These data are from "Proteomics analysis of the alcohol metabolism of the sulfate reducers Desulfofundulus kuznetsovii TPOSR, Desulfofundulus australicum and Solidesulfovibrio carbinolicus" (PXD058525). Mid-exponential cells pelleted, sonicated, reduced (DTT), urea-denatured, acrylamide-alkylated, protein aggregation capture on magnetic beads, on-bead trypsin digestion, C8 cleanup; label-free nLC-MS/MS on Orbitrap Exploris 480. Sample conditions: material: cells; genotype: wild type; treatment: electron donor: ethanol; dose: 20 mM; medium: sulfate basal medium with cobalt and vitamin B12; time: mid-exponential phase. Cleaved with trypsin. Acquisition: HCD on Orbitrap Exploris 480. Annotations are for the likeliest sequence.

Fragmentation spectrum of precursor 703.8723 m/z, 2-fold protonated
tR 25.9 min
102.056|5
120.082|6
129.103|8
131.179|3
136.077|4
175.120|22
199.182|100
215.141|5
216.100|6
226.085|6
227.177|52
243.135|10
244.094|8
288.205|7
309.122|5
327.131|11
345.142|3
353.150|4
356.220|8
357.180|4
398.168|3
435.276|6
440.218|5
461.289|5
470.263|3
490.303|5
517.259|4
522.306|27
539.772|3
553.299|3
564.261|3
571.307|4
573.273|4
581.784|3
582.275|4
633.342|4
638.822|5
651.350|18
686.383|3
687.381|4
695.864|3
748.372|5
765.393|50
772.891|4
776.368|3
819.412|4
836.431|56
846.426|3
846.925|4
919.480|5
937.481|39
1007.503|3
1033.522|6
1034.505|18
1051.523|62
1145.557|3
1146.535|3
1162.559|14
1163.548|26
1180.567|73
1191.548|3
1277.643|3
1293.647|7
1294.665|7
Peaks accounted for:
y(1)+	175.120
y(2)+	288.205
y(3)+	435.276
y(4)+	522.306
y(5)+	651.350
y(6)+	765.393
y(7)+	836.431
y(8)+	937.481
y(9)+	1051.523
y(10)+	1180.567
y(11)+	1293.647
b(2)+	227.177
b(3)+	356.220
b(4)+	470.263
b(5)+	571.307
y(5)-H2O+	633.342
y(6)-NH3+	748.372
y(7)-NH3+	819.412
y(9)-H2O+	1033.522
y(9)-NH3+	1034.505
y(9)-H2O++	517.259
y(10)-H2O+	1162.559
y(10)-NH3+	1163.548
y(10)-H2O++	581.784
y(10)-NH3++	582.275
y(11)-NH3++	638.822
b(5)-H2O+	553.299
a(2)+	199.182
int. LE-CO	215.141
int. NT	216.100
int. EN-H2O	226.085
int. LE	243.135
int. EN	244.094
int. ENT-H2O	327.131
int. ENT	345.142
int. LEN	357.180
immonium E	102.056
immonium F	120.082
First choice: LLENTANESFLR
Conf.: 99%
Other candidates: n/a
Molecular formula: C61H99N17O21 | Theoretical neutral mass: 1405.7201 Da | Mass error: +7.0 ppm | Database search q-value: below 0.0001 | Order not shown by the fragments: none